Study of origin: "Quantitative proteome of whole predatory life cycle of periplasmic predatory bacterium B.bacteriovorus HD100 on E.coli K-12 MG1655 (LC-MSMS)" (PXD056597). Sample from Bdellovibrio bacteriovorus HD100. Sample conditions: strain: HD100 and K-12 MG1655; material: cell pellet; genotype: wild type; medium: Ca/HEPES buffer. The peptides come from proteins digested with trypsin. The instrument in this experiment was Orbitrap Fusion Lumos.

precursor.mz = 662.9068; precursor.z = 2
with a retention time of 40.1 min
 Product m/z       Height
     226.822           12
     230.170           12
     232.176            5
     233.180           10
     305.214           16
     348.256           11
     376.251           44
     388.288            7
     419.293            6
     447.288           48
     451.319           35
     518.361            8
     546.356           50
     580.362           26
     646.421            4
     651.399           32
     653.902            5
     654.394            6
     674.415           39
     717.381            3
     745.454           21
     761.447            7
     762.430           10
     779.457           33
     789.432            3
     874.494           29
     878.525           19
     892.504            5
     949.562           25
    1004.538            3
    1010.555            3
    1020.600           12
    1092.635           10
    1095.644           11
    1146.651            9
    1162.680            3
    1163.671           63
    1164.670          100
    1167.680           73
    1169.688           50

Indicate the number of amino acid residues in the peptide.
It contains 7 residues.

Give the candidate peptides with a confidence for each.
#1 [TMTpro]-AAVQAEK[TMTpro] [0.99]

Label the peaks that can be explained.
ion	m/z
intact tag	305.214
a1	348.256
b1	376.251
a2	419.293
b2	447.288
y1	451.319
a3	518.361
b3	546.356
y2	580.362
a4	646.421
y3	651.399
precursor-H2O²⁺	653.902
precursor-NH3²⁺	654.394
b4	674.415
b5	745.454
y4-H2O	761.447
y4-NH3	762.430
y4	779.457
b6	874.494
y5	878.525
y6	949.562

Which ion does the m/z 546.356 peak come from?
You are looking at b3 at m/z 546.356, which corresponds to the first 3 residues (AAV), charge 1+.

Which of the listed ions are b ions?
b1, b2, b3, b4, b5 and b6.